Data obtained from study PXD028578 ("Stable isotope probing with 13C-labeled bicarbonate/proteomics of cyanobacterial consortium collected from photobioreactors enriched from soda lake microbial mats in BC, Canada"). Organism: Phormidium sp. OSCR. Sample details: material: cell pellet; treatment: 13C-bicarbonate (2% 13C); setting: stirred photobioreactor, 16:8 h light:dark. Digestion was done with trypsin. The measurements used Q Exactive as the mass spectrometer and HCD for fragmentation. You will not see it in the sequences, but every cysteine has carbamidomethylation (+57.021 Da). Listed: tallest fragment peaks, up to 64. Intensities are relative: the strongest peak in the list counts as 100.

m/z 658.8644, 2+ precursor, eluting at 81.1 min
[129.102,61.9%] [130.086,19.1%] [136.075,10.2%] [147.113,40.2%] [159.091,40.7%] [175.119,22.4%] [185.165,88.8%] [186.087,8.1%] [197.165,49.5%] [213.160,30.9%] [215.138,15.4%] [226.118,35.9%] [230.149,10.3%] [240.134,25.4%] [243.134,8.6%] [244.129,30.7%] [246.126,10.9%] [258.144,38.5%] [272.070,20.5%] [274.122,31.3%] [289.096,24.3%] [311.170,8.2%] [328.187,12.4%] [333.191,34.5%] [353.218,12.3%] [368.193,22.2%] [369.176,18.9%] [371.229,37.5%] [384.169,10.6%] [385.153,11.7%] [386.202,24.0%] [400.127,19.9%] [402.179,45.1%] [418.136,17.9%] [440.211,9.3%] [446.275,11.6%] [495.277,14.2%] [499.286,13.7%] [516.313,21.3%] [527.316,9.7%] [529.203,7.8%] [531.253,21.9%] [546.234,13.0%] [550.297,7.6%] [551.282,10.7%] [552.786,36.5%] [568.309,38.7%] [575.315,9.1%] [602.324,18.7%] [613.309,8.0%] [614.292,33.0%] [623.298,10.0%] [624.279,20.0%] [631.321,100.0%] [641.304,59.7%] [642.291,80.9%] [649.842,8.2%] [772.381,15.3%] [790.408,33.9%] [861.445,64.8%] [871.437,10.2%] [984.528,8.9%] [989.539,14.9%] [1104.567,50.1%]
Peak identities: {"129.10": "y1-H2O", "130.09": "y1-NH3", "147.11": "y1", "159.09": "imm. W", "185.17": "a2", "213.16": "b2", "328.19": "b3", "333.19": "y2", "446.28": "y3", "495.28": "y8(2+)", "527.32": "b5", "552.79": "y9(2+)", "575.32": "y4", "602.32": "y10(2+)", "790.41": "y6", "861.45": "y7", "984.53": "b9", "989.54": "y8", "1104.57": "y9"}
Match: IVDKASQELWK 99%
Elemental formula: C60H97N15O18 | Calculated mass: 1315.7136 Da | Precursor error: +0.5 ppm | Bonds covered: 9 of 10 | Observed mass: 1315.714 Da | Residues the ladder does not order: S6-Q7